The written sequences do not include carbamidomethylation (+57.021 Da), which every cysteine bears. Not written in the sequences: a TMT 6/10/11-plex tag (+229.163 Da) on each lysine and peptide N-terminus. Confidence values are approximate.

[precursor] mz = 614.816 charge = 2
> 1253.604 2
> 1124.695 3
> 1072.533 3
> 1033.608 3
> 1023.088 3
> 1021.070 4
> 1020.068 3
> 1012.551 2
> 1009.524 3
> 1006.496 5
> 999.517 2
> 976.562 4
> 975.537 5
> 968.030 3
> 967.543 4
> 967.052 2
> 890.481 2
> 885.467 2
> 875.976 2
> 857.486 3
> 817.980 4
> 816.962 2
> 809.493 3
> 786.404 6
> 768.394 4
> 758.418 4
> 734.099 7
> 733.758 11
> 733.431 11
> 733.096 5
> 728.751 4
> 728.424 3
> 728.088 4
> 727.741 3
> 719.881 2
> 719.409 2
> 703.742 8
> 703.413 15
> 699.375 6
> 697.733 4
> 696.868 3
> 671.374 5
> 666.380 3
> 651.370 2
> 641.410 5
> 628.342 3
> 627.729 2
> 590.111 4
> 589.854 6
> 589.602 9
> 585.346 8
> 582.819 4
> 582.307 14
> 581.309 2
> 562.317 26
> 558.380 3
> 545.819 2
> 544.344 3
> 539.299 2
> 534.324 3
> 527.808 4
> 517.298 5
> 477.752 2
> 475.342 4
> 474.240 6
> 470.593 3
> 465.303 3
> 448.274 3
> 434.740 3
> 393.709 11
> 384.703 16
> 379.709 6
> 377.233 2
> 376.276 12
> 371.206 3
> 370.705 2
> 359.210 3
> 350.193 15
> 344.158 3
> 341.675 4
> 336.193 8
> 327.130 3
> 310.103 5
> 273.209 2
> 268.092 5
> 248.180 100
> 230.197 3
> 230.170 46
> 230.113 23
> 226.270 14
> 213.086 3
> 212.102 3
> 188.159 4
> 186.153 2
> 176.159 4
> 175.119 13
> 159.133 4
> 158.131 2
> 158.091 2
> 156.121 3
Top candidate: FANHSVNPN
Certainty: very high, 99%
Other candidates: none close
Chemical formula: C51[13C]4H82N15[15N]O16
Matched intensity: 28%
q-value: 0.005
Measured neutral mass: 1227.617 Da
Order not shown by the fragments: P8-N9
Assignments:
212.102 y2-H2O
213.086 y2-NH3
230.113 y2
230.170 tag ion
327.130 y3-NH3
341.675 b4-NH3^2
344.158 y3
350.193 b4^2
377.233 b1
384.703 b5-H2O^2
393.709 b5^2
448.274 b2
534.324 a3
562.317 b3
699.375 b4
768.394 b5-H2O
786.404 b5
885.467 b6
999.517 b7

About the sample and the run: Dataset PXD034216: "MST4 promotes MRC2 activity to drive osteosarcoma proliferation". Sample from Homo sapiens. The sample: strain: SaOS-2; material: osteosarcoma cells; tmt mix: MST4 overexpression and empty vector control, three replicates each. The protein sample was treated with trypsin for digestion. Setup: Orbitrap Fusion, HCD.